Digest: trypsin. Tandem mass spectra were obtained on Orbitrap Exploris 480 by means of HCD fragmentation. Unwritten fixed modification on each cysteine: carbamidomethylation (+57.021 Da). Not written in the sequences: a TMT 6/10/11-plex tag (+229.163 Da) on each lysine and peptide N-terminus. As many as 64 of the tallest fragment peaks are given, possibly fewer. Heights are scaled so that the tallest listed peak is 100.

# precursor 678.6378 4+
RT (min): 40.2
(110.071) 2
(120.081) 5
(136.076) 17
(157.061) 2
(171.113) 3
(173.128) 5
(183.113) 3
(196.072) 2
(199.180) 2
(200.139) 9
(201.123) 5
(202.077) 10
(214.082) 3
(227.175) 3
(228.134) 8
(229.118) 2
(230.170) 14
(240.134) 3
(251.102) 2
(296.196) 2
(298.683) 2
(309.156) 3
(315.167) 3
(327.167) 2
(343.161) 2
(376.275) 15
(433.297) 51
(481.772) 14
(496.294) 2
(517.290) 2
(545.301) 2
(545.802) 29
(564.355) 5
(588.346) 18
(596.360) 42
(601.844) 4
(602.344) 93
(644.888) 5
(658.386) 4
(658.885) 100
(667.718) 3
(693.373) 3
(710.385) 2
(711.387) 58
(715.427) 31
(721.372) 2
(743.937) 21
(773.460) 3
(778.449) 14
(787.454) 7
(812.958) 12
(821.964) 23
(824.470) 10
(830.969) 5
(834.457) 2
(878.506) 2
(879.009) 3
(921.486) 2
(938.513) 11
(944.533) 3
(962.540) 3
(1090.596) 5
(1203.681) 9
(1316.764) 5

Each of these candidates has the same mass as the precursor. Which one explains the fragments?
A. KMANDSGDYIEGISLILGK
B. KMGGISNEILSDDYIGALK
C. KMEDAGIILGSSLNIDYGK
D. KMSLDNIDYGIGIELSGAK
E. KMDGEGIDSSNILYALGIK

C

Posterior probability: 99%
Identified fragments: immonium Y at 136.076, internal GI at 171.113, internal SL-CO at 173.128, internal SL-H2O at 183.113, internal II-CO at 199.180, internal LN-CO at 200.139, internal SL at 201.123, internal II at 227.175, internal LN at 228.134, internal ID at 229.118, whole tag at 230.170, y3(2+) at 298.683, internal SLN at 315.167, internal NID at 343.161, y1 at 376.275, y2 at 433.297, b4(2+) at 481.772, b5(2+) at 517.290, b6(2+) at 545.802, y3 at 596.360, b7(2+) at 602.344, b8(2+) at 658.885, y4-H2O at 693.373, y4 at 711.387, b9(2+) at 715.427, b10(2+) at 743.937, b11-H2O(2+) at 778.449, b11(2+) at 787.454, b12-H2O(2+) at 821.964, y5 at 824.470, b12(2+) at 830.969, b13-H2O(2+) at 878.506, b13-H2O(2+) iso1 at 879.009, y6-NH3 at 921.486, y6 at 938.513, b14(2+) at 944.533, b4 at 962.540, b6 at 1090.596, b7 at 1203.681, b8 at 1316.764